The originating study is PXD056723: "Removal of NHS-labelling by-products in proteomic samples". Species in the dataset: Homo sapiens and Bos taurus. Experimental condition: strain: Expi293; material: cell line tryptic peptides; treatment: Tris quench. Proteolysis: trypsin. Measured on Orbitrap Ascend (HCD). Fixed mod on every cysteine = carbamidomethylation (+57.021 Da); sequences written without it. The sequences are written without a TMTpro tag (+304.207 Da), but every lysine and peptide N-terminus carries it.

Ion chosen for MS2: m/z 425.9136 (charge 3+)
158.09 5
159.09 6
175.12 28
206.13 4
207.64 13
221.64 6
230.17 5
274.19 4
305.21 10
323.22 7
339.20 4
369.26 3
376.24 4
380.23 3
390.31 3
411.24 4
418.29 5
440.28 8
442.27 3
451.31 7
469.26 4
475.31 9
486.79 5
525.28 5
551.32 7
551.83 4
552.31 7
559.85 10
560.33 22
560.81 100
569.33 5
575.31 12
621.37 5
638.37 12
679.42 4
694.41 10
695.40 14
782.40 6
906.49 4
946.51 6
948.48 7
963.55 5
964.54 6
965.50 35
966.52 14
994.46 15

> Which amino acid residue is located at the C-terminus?
That is arginine (R).

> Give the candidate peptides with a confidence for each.
LGYLNHVR, 90%

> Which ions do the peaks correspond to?
175.12 is y1, 638.37 is b3, 305.21 is intact tag, 475.31 is b2, 551.32 is b7²⁺, 525.28 is y4, 158.09 is y1-NH3, 418.29 is b1, 274.19 is y2, 206.13 is y3²⁺, 411.24 is y3, 390.31 is a1